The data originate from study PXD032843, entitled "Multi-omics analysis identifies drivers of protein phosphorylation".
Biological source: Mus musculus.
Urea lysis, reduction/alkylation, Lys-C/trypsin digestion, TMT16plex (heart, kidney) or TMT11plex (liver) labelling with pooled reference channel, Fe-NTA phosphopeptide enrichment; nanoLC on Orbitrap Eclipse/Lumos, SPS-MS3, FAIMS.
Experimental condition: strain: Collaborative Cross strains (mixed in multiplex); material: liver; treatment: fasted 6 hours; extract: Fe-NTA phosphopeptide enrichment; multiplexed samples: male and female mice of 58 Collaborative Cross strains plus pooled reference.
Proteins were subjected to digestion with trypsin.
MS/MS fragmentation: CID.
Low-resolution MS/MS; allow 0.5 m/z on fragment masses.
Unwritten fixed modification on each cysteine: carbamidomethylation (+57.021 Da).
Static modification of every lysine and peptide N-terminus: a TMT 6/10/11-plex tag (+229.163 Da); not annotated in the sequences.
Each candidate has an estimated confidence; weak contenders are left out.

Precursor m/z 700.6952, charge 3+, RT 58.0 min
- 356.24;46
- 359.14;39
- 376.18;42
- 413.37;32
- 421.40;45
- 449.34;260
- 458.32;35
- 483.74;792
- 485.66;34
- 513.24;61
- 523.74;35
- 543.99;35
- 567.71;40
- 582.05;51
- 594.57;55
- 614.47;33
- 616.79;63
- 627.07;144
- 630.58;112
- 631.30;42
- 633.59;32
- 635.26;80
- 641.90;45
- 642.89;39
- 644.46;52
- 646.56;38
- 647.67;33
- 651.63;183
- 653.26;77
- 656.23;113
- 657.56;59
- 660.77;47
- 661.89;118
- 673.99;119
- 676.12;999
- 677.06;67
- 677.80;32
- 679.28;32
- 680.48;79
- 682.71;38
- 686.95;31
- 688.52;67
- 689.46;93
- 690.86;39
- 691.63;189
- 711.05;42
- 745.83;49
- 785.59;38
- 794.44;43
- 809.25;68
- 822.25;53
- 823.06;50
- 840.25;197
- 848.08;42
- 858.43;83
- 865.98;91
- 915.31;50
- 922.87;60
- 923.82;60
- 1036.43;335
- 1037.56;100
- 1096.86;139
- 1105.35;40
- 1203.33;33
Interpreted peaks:
m/z 359.14: b1
m/z 449.34: b6²⁺
m/z 483.74: b7-H3PO4²⁺
m/z 513.24: y4
m/z 630.58: b10-H3PO4²⁺ or b9²⁺
m/z 679.28: b10²⁺
m/z 794.44: b12²⁺
m/z 809.25: b13-H3PO4²⁺
m/z 840.25: y7
m/z 858.43: b13²⁺
m/z 865.98: b14-H3PO4²⁺
m/z 1036.43: y9
m/z 1037.56: y9 iso1
m/z 1203.33: y10
Interpretation: EPVRADS[+79.9663]PVPTEQLPR, almost certain
PTMs: phosphorylation on S7
Monoisotopic mass: 2099.0615 Da
Intensity explained: 36%
Bonds covered: 7 of 15
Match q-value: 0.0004
From protein: Mediator of RNA polymerase II transcription subunit 26 (Med26, Q7TN02)
Location: 429-444
Taxon: Mus musculus
Neutral mass: 2099.064 Da